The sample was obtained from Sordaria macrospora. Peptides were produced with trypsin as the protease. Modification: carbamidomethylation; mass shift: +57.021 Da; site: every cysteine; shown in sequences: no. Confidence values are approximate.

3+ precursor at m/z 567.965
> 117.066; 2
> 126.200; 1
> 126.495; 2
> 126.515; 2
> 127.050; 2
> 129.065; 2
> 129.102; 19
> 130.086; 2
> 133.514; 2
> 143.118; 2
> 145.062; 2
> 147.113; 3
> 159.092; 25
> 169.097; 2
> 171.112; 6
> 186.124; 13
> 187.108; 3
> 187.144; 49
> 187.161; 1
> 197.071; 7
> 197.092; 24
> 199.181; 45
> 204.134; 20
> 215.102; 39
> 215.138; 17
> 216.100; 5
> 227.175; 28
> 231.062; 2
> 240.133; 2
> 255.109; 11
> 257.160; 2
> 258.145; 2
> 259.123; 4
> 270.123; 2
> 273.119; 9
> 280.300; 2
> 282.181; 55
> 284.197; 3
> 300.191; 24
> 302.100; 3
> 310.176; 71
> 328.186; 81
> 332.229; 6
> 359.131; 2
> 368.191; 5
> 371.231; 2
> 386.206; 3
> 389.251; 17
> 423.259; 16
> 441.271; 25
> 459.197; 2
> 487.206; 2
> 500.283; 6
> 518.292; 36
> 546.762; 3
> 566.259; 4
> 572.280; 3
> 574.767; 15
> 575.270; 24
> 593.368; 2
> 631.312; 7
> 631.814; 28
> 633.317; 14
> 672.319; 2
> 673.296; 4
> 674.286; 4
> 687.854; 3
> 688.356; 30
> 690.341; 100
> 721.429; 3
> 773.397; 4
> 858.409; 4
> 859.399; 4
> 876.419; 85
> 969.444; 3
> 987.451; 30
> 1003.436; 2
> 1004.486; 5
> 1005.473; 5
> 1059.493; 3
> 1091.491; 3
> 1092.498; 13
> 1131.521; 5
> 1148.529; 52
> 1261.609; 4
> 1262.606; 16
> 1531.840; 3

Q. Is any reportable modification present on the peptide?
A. Yes. Mods: acetylation on the N-terminus.

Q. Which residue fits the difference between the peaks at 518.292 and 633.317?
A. The distance between the peaks is 115.025, which fits the residue mass of aspartate (D), 115.027.

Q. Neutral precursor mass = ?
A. 1700.873 Da; that is (m/z − 1.00728) times 3.

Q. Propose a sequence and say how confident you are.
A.
#1 [+42.0106]-ATIILGSQWGDEGKGK	near certain

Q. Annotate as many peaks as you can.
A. y7 (690.341) | y8 (876.419) | b3 (328.186) | b3-H2O (310.176) | y11 (1148.529) | internal-TI-CO (187.144) | internal-II-CO (199.181) | b2 (215.102) | y5 (518.292) | y9-NH3 (987.451) | internal-II (227.175) | Imm-W (159.092) | b4 (441.271) | a3 (300.191) | b2-H2O (197.092) | y2 (204.134) | y1-H2O (129.102) | y4 (389.251) | internal-TI (215.138) | b4-H2O (423.259) | y11²⁺ (574.767) | y6 (633.317) | y2-H2O (186.124) | internal-GSQ-H2O (255.109) | internal-GSQ (273.119) | y12²⁺ (631.312) | y5-H2O (500.283) | internal-LG (171.112) | y3 (332.229) | internal-SQ (216.100) | y9 (1004.486) | y11-NH3²⁺ (566.259) | y12 (1261.609) | y8-NH3 (859.399) | y8-H2O (858.409) | internal-ILG (284.197) | internal-GDE (302.100) | internal-LGSQ (386.206) | a2 (187.108) | y1 (147.113) | y13²⁺ (687.854) | internal-GS-H2O (127.050) | b6-H2O (593.368) | internal-LG-CO (143.118) | y1-NH3 (130.086) | internal-LGS (258.145) | internal-LGS-H2O (240.133) | internal-GSQW (459.197) | internal-GS-CO (117.066) | internal-GS (145.062) | internal-WGD (359.131) | internal-ILGS (371.231)

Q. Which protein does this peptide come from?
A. Adenylosuccinate synthetase (SMACR_09309, A0A8S8ZKW7), residues 2 to 17.

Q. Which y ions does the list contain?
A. y1, y2, y3, y4, y5, y6, y7, y8, y9, y11, y12 and y13.

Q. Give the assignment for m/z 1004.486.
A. At m/z 1004.486: y9, corresponding to the last 9 residues (QWGDEGKGK), charge 1+.

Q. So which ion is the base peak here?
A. m/z 690.341 is labelled y7, which refers to the last 7 residues (GDEGKGK), charge 1+.